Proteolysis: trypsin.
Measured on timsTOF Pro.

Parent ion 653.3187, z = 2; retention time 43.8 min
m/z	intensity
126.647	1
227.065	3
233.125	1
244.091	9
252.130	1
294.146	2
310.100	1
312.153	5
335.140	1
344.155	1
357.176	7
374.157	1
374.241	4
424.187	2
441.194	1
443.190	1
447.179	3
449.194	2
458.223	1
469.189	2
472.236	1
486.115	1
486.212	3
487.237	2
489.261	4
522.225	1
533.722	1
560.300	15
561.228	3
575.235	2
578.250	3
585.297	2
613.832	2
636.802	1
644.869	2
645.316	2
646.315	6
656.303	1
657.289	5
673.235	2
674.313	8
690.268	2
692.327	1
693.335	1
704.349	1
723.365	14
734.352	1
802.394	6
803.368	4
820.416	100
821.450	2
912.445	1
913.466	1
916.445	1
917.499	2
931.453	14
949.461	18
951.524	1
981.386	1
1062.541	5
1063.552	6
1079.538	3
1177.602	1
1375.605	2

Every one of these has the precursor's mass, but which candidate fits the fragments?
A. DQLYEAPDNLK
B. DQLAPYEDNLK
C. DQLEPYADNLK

Select C (DQLEPYADNLK).

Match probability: 99%
Peaks accounted for: 820.416 y7, 949.461 y8, 560.300 y5, 723.365 y6, 931.453 y8-H2O, 244.091 b2, 674.313 int. PYADNL, 357.176 b3, 802.394 y7-H2O, 1063.552 y9 M+1, 1062.541 y9, 374.241 y3, 489.261 y4, 486.212 b4, 227.065 b2-NH3, 561.228 int. PYADN, 469.189 b4-NH3, 472.236 y4-NH3, 458.223 a4